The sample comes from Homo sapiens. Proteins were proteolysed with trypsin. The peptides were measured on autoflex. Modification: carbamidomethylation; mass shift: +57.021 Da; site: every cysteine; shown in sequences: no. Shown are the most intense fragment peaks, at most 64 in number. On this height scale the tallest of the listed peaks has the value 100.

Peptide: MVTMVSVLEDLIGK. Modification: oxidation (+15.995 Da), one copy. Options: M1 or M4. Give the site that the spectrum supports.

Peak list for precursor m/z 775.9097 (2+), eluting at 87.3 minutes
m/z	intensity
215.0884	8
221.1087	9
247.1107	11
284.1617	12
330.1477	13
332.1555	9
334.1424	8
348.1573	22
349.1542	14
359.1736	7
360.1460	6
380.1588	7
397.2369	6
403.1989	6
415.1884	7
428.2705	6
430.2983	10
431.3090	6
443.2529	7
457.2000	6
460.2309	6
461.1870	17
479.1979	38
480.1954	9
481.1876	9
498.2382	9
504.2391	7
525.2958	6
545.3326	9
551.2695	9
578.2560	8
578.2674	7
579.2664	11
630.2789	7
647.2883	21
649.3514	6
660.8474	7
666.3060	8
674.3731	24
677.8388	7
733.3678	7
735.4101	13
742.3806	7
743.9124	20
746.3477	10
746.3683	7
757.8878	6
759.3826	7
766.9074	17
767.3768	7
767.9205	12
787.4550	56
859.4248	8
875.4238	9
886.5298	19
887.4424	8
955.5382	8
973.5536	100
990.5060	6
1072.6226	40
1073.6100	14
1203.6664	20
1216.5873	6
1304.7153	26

The observation of b3 at 348.1573, y11 at 1203.6664 and y12 at 1304.7153 is consistent with M1 and inconsistent with M4. Position of the modification: M1. Written out: M(ox)VTMVSVLEDLIGK.

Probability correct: 0.99
Matched peaks: 430.2983 (y4); 545.3326 (y5); 674.3731 (y6); 787.4550 (y7); 886.5298 (y8); 973.5536 (y9); 1072.6226 (y10); 1203.6664 (y11); 1304.7153 (y12); 247.1107 (b2); 348.1573 (b3); 479.1979 (b4); 578.2674 (b5); 955.5382 (y9-H2O); 284.1617 (b3-CH4SO); 330.1477 (b3-H2O); 461.1870 (b4-H2O); 647.2883 (b6-H2O); 746.3477 (b7-H2O); 1216.5873 (b11-H2O); 743.9124 (parent-CH4SO++); 766.9074 (parent-H2O++)